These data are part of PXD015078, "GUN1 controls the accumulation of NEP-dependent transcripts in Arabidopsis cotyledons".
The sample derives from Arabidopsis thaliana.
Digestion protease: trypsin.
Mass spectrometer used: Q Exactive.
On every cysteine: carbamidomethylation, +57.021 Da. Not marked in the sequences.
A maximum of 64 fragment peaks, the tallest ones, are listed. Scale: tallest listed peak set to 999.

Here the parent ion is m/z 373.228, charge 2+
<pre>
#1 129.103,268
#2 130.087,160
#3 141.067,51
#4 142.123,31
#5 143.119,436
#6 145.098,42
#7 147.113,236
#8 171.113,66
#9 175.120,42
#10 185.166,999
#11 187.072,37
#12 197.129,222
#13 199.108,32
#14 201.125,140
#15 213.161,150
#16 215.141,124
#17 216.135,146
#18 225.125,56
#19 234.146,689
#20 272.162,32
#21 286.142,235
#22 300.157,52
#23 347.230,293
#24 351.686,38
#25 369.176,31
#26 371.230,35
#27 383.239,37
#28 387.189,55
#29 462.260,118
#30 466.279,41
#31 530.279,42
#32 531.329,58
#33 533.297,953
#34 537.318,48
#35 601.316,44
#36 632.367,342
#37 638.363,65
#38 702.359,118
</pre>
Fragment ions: 129.10 y1-H2O, 130.09 y1-NH3, 143.12 VA-CO internal, 147.11 y1, 171.11 VA internal, 185.17 a2, 187.07 AD internal, 201.13 IS internal, 213.16 b2, 216.14 y2-H2O, 234.15 y2, 286.14 VAD internal, 300.16 ADI internal, 347.23 y3, 387.19 ADIS internal, 462.26 y4, 533.30 y5, 632.37 y6
Putative IDs:
- LVADISK: 0.85
- LVADLSK: 0.10
Mass alone cannot separate the I and L versions.
Modifications: none
Molecular formula: C33H60N8O11
Explained intensity: 82%
Cleavages seen: 6 of 6